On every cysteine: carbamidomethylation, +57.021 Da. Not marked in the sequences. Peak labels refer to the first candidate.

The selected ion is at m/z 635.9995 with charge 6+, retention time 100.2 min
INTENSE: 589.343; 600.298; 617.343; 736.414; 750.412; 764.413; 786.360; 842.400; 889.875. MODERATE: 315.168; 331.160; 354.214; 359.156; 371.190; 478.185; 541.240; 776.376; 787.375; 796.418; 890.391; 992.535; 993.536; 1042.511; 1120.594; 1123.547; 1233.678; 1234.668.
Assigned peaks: y(6) at 750.412; y(8) at 992.535; y(9) at 1120.594; y(10) at 1233.678; y(10)^2 at 617.343; y(14)^2 at 796.418; b(6) at 600.298; b(8) at 786.360; STAA internal at 331.160; PQK internal at 354.214; TAAD internal at 359.156; IQE internal at 371.190; y(8) iso1 at 993.536
Likeliest peptide: KDPSTAADVFSLPHDQLGQLVDSGVIQEIPQKYSK - possible, 60%

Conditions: The specimen is from Streptococcus mutans serotype C. Bligh and Dyer protein extraction, trypsin/Lys-C digestion, nanoLC on C18 with a 260 min gradient, Q Exactive HF Orbitrap, label-free, data-dependent acquisition. For digestion, trypsin was used. The instrument used was Q Exactive HF.